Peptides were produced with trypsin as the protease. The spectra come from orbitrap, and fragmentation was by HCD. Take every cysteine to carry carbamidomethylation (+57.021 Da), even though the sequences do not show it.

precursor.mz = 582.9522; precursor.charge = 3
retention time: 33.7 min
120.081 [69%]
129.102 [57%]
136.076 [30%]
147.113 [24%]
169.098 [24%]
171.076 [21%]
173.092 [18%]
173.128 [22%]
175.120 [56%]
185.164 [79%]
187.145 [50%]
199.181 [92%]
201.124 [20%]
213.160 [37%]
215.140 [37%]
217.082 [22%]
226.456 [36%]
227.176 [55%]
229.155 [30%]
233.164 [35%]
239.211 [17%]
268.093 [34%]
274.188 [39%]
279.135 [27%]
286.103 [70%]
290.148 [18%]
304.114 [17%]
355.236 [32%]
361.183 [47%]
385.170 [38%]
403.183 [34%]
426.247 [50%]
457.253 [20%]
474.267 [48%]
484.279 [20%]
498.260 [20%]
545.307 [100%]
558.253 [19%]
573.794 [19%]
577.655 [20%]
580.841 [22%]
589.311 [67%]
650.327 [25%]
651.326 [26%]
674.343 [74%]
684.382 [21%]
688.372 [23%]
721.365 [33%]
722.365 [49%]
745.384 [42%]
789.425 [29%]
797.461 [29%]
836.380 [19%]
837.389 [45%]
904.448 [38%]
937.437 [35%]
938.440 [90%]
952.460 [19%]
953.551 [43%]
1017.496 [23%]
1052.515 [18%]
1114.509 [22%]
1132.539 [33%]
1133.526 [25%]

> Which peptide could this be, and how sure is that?
* DSTVIVDGGGTAEAIADR | confident

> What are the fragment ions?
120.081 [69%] [n/a]
129.102 [57%] [n/a]
136.076 [30%] [n/a]
147.113 [24%] [n/a]
169.098 [24%] [n/a]
171.076 [21%] [n/a]
173.092 [18%] [n/a]
173.128 [22%] [n/a]
175.120 [56%] [y1]
185.164 [79%] [n/a]
187.145 [50%] [n/a]
199.181 [92%] [n/a]
201.124 [20%] [n/a]
213.160 [37%] [n/a]
215.140 [37%] [n/a]
217.082 [22%] [n/a]
226.456 [36%] [n/a]
227.176 [55%] [n/a]
229.155 [30%] [n/a]
233.164 [35%] [n/a]
239.211 [17%] [n/a]
268.093 [34%] [n/a]
274.188 [39%] [n/a]
279.135 [27%] [n/a]
286.103 [70%] [b3-H2O]
290.148 [18%] [y2]
304.114 [17%] [b3]
355.236 [32%] [n/a]
361.183 [47%] [y3]
385.170 [38%] [b4-H2O]
403.183 [34%] [b4]
426.247 [50%] [n/a]
457.253 [20%] [n/a]
474.267 [48%] [y4]
484.279 [20%] [n/a]
498.260 [20%] [b5-H2O]
545.307 [100%] [y5]
558.253 [19%] [y12-NH3++]
573.794 [19%] [n/a]
577.655 [20%] [n/a]
580.841 [22%] [n/a]
589.311 [67%] [n/a]
650.327 [25%] [n/a]
651.326 [26%] [n/a]
674.343 [74%] [y6]
684.382 [21%] [n/a]
688.372 [23%] [n/a]
721.365 [33%] [n/a]
722.365 [49%] [y15++]
745.384 [42%] [y7]
789.425 [29%] [n/a]
797.461 [29%] [n/a]
836.380 [19%] [n/a]
837.389 [45%] [n/a]
904.448 [38%] [n/a]
937.437 [35%] [n/a]
938.440 [90%] [n/a]
952.460 [19%] [n/a]
953.551 [43%] [n/a]
1017.496 [23%] [y11]
1052.515 [18%] [n/a]
1114.509 [22%] [y12-H2O]
1132.539 [33%] [y12]
1133.526 [25%] [n/a]

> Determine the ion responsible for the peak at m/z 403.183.
The ion observed at m/z 403.183 is b4. It represents the first 4 residues (DSTV), charge 1+.